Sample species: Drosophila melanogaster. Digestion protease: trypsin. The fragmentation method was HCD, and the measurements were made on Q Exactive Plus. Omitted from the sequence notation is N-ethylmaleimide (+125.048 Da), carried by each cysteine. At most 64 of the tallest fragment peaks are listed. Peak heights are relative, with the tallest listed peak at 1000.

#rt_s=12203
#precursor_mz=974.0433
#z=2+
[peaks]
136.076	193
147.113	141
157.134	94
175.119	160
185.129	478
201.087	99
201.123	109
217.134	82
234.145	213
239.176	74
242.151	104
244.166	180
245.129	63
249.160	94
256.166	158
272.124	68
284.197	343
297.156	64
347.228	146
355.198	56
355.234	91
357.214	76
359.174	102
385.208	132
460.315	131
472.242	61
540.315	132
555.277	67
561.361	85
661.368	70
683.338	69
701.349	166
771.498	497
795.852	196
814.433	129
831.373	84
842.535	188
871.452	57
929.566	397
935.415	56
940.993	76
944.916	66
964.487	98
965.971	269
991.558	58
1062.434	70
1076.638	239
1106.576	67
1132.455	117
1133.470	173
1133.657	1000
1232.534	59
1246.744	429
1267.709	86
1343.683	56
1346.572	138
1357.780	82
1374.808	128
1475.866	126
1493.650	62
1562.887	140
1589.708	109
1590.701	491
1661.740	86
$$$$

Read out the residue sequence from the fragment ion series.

The precursor appears at m/z 974.0433 with charge 2+; its neutral mass is 1946.072 Da.

We read the y series from the C-terminus, starting from water plus a proton (19.018):
y1 147.113: +128.095 = K
y2 234.145: +87.032 = S
y3 347.228: +113.083 = L/I
y4 460.315: +113.087 = L/I
y5 561.361: +101.046 = T
y7 771.498: +210.137 = a gap that fits L/I + P (order open)
y8 842.535: +71.037 = A
y9 929.566: +87.031 = S
y10 1076.638: +147.072 = F
y11 1133.657: +57.019 = G
y12 1246.744: +113.087 = L/I
y13 1374.808: +128.064 = Q
y15 1562.887: +188.079 = a gap that fits G + M, or S + T (order open)
Intact peptide (MH+) less the final y ion: 384.19 = a gap that this step does not resolve

b fragments, read from the N-terminus, starting with one proton (1.007):
b2 185.129: +184.122 = a gap that fits A + L/I (order open)
b3 256.166: +71.037 = A
b4 385.208: +129.042 = E
b5 472.242: +87.034 = S
b7 701.349: +229.107 = a gap that fits Q + T (order open)
b8 814.433: +113.084 = L/I
b9 871.452: +57.019 = G

Joining the ladders at b 472.242 and y 1374.808: 101.04 = T

The steps fix [184.122 Da]AESTQLGFSA[210.137 Da]TLLSK, where a mass stands for residues that they leave open. L = Leu or Ile.

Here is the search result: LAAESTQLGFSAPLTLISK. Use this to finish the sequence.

LA accounts for the 184.122 gap (calc. 184.121).
PL accounts for the 210.137 gap (calc. 210.137).
Peptide mass: 1946.072 Da (calculated).

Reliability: 99%
Marked peaks: 147.113: y(1)+; 234.145: y(2)+; 347.228: y(3)+; 460.315: y(4)+; 561.361: y(5)+; 771.498: y(7)+; 842.535: y(8)+; 929.566: y(9)+; 1076.638: y(10)+; 1133.657: y(11)+; 1246.744: y(12)+; 1374.808: y(13)+; 1562.887: y(15)+; 185.129: b(2)+; 256.166: b(3)+; 385.208: b(4)+; 472.242: b(5)+; 701.349: b(7)+; 814.433: b(8)+; 871.452: b(9)+; 1357.780: y(13)-NH3+; 555.277: b(6)-H2O+; 683.338: b(7)-H2O+; 157.134: a(2)+; 357.214: a(4)+; 201.087: int AE; 201.123: int IS; 242.151: int QL; 272.124: int AAE